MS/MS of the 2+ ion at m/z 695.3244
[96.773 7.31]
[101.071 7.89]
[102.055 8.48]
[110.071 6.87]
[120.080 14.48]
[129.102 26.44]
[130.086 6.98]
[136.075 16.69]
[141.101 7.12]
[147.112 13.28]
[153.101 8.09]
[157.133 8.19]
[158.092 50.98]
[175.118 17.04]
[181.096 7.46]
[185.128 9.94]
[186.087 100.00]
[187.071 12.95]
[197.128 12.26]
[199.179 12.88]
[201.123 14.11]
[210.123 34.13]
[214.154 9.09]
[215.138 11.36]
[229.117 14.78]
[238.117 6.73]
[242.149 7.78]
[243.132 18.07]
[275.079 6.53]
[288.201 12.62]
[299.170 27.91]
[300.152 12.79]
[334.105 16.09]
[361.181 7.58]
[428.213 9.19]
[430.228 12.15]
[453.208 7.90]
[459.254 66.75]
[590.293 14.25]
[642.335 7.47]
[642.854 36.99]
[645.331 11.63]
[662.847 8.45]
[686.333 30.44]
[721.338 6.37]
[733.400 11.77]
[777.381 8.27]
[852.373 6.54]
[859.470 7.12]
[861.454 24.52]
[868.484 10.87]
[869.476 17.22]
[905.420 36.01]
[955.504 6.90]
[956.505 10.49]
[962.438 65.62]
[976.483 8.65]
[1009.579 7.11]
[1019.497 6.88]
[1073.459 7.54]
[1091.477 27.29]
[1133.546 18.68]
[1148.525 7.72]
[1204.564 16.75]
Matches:
1) (cam)-GALEGPSMMPGGTK | likely, 70%
2) something unlisted | unlikely, 30%
Neutral mass: 1388.634 Da
Labelled peaks: 147.112 is y(1)+, 459.254 is y(5)+, 590.293 is y(6)+, 721.338 is y(7)+, 905.420 is y(9)+, 453.208 is y(9)++, 962.438 is y(10)+, 1091.477 is y(11)+, 1204.564 is y(12)+, 186.087 is b(2)+, 299.170 is b(3)+, 428.213 is b(4)+, 129.102 is y(1)-H2O+, 130.086 is y(1)-NH3+, 158.092 is a(2)+, 157.133 is int. AL-CO, 185.128 is int. AL, 187.071 is int. EG, 215.138 is int. LE-CO, 243.132 is int. LE, 300.152 is int. LEG, 102.055 is immonium E

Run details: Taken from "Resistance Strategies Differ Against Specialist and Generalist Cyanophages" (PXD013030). The proteins underwent trypsin digestion. Data were collected with HCD fragmentation on Q Exactive.